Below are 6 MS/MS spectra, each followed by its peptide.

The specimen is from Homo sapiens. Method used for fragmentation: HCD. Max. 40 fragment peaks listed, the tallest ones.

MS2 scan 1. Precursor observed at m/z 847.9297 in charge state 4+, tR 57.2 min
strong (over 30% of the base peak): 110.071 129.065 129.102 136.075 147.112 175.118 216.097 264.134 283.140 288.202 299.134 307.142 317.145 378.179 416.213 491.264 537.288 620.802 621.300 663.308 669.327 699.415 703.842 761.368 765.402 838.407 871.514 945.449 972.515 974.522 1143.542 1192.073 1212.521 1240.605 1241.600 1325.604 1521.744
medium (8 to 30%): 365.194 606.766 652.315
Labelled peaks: imm. H (110.071); internal-AG (129.065); y1-H2O (129.102); imm. Y (136.075); y1 (147.112); internal-SQ (216.097); internal-PGQ (283.140); b3-H2O (299.134); y2 (307.142); b3 (317.145); internal-LNH (365.194); y3 (378.179); b4 (416.213); y4 (491.264); y10 2+ (606.766); y11 2+ (663.308); y12-H2O 2+ (703.842); y13 2+ (761.368); y10 (1212.521); y11 (1325.604)
Call: TSQVIILNHPGQISAGYSPVIDC[Carbamidomethyl]HTAHIAC[Carbamidomethyl]K selected as M+1 90%

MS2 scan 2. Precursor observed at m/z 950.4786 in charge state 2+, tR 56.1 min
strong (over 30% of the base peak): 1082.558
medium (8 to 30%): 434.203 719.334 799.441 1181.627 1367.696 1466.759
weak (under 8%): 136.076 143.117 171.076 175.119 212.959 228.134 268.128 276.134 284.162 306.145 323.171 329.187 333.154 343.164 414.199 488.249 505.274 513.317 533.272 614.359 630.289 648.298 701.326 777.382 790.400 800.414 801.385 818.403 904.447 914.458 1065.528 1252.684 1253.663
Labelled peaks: y1 (175.119); internal-QV (228.134); internal-FQ (276.134); b3 (306.145); internal-GFQ (333.154); internal-QVD (343.164); internal-QVDA (414.199); b4 (434.203); a5 (505.274); y4 (513.317); b5 (533.272); y5 (614.359); b6-H2O (630.289); b6 (648.298); b7-H2O (701.326); b7 (719.334); y7 (799.441); b8-NH3 (801.385); b8 (818.403); y10-NH3 (1065.528); y10 (1082.558); y11 (1181.627); y13 (1367.696); y14 (1466.759)
Call: TGFQVDAVPAN[Deamidated]GQTPIQR 98%

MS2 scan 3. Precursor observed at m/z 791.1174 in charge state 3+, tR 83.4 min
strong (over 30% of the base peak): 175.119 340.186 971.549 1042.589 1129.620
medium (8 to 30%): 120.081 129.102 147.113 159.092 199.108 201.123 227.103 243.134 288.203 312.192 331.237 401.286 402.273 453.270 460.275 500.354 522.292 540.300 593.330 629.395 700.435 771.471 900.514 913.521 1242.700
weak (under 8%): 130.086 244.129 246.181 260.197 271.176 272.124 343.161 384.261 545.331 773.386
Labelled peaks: imm. F (120.081); y1 (175.119); internal-LS (201.123); y2-NH3 (271.176); internal-AAE (272.124); y2 (288.203); internal-AAEA (343.161); y3-NH3 (384.261); y3 (401.286); y4 (500.354); y5 (629.395); y6 (700.435); y7 (771.471); y8 (900.514); y9 (971.549); y10 (1042.589); y11 (1129.620); y12 (1242.700)
Call: [Carbamyl]-SFQVKRQVLLSAAEAAEVILR 99%

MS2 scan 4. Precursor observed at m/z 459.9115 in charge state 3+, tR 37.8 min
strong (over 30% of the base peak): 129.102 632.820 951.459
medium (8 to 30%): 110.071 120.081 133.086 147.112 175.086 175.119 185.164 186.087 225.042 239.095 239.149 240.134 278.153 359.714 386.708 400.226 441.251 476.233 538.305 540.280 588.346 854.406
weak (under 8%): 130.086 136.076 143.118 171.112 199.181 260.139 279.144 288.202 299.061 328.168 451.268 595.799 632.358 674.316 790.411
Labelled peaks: imm. F (120.081); y1-H2O (129.102); y1-NH3 (130.086); a2 (143.118); y1 (147.112); b2 (171.112); internal-GQ (186.087); y2 (278.153); y9 2+ (476.233); y4 (538.305); y10 2+ (540.280); y11-NH3 2+ (595.799); y12 2+ (632.820); y8 (854.406); y9 (951.459)
Call: LGQKPGGSDFLMK 99%

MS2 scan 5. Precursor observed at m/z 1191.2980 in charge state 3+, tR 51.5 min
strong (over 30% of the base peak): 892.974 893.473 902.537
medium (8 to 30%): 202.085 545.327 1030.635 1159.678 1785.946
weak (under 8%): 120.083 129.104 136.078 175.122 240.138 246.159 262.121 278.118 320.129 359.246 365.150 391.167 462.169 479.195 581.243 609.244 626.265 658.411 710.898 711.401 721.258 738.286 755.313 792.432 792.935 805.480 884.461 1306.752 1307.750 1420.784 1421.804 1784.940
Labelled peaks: imm. F (120.083); imm. Y (136.078); y1 (175.122); internal-SN (202.085); y2 (246.159); internal-NF (262.121); internal-NY (278.118); y3 (359.246); internal-SNY (365.150); internal-NFE (391.167); internal-SNYN (479.195); y4 (545.327); y5 (658.411); y11 2+ (710.898); y11 2+ M+1 (711.401); y12 2+ (792.432); y6 (805.480); y14-NH3 2+ (884.461); y14 2+ (892.974); y14 2+ M+1 (893.473); y7 (902.537); y8 (1030.635); y9 (1159.678); y10 (1306.752); y10 M+1 (1307.750); y11 (1420.784); y14 (1784.940); y14 M+1 (1785.946)
Call: [Acetyl]-HRKKNLQYYDISAKSNYNFEKPFLWLAR 90%

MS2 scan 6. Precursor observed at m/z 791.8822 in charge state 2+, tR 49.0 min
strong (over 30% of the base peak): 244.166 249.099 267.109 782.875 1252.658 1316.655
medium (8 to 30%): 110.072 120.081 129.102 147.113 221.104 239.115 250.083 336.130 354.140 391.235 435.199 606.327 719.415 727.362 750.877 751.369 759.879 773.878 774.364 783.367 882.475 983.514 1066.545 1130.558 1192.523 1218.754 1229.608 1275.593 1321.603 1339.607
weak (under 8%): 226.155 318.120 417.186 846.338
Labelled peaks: imm. H (110.072); imm. F (120.081); y1-H2O (129.102); y1 (147.113); y2-H2O (226.155); a2 (239.115); y2 (244.166); b2-H2O (249.099); b2 (267.109); b3-H2O (336.130); b3 (354.140); y3 (391.235); b4-H2O (435.199); y5 (606.327); y6 (719.415); y12 2+ (727.362); parent-CH4SO 2+ (759.879); parent-H2O 2+ (782.875); parent-NH3 2+ (783.367); b7-H2O (846.338); y7 (882.475); y8 (983.514); y9 (1130.558); b10 (1192.523); y10 (1229.608); y11-CH4SO (1252.658); y11 (1316.655); b11-H2O (1321.603); b11 (1339.607)
Call: EHSVM[Oxidation]TYLSQFPK 99%